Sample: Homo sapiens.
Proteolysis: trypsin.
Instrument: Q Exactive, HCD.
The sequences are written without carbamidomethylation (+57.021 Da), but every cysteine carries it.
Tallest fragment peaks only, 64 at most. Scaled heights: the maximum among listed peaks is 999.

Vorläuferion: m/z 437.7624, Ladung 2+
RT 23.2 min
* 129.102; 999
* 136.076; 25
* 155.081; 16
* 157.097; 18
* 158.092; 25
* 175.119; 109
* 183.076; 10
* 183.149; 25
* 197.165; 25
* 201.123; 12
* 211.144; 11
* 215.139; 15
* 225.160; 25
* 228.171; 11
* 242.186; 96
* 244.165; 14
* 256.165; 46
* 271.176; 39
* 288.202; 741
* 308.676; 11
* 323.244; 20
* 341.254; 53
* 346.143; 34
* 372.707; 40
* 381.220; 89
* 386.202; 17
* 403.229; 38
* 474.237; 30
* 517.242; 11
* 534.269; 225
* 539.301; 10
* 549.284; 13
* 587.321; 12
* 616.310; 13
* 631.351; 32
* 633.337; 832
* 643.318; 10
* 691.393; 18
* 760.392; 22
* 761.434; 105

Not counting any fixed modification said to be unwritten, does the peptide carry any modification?
Modifications to report: none.

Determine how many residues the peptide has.
The peptide has 7 residues.

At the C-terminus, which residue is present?
Arginine [R].

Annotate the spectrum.
y5 633.337; y2 288.202; y4 534.269; y1 175.119; y6 761.434; b2 242.186; y6^2 381.220; b3 341.254; y6-NH3^2 372.707; y2-NH3 271.176; y3 403.229; int. VMD 346.143; int. KVMD 474.237; b2-NH3 225.160; y1-NH3 158.092; b3-H2O 323.244; y3-NH3 386.202; y5-NH3 616.310; b5 587.321; y4-NH3 517.242; int. KV 228.171

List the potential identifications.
{"LKVMDLR": "confident"}

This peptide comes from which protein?
Troponin I, slow skeletal muscle (TNNI1, P19237), residues 99 to 105.

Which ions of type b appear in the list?
b2, b3 and b5.

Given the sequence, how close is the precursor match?
Compared with the calculated m/z (437.7626), the error amounts to -0.4 ppm.

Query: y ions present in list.
y1, y2, y3, y4, y5 and y6.